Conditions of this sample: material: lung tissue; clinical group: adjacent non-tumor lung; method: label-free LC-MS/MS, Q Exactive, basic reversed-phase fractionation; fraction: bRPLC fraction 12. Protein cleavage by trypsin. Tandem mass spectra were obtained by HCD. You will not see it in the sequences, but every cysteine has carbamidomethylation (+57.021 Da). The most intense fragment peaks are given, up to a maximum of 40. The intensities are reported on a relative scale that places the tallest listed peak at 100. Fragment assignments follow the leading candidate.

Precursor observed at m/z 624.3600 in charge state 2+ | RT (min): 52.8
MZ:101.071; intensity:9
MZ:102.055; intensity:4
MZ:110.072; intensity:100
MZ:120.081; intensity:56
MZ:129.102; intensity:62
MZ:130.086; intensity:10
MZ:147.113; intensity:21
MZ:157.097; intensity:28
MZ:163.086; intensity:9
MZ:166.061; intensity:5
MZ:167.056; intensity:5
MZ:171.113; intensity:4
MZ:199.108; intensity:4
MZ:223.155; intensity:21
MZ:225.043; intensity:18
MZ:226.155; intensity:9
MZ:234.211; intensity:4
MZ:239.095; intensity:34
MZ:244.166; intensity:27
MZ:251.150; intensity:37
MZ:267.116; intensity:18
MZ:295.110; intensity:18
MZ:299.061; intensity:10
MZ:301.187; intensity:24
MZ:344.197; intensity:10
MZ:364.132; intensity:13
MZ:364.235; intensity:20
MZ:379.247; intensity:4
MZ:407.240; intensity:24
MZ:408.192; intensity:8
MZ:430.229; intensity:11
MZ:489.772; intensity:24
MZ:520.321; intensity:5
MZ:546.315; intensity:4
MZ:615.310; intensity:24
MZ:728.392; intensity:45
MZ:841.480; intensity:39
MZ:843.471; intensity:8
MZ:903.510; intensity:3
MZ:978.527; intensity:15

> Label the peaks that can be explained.
  147.113 y(1) +K
  244.166 y(2) +P
  301.187 y(3) +G
  430.229 y(4) +E
  615.310 y(6) +GQ
  728.392 y(7) +L
  841.480 y(8) +L
  978.527 y(9) +H
  489.772 y(9)(2+)
  546.315 y(10)(2+) +L
  157.097 b(1) +[+43.0058]-I
  407.240 b(3) +LH
  520.321 b(4) +L
  130.086 y(1)-NH3
  226.155 y(2)-H2O
  129.102 a(1)
  379.247 a(3)
  171.113 internal LG
  223.155 internal LH-CO
  251.150 internal LH
  364.235 internal LHL
  101.071 Q immonium
  102.055 E immonium
  110.072 H immonium

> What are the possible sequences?
1. [+43.0058]-ILHLLGQEGPK 99%

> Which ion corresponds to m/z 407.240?
Identity of m/z 407.240: b(3) - the first 3 residues (ILH), charge 1+.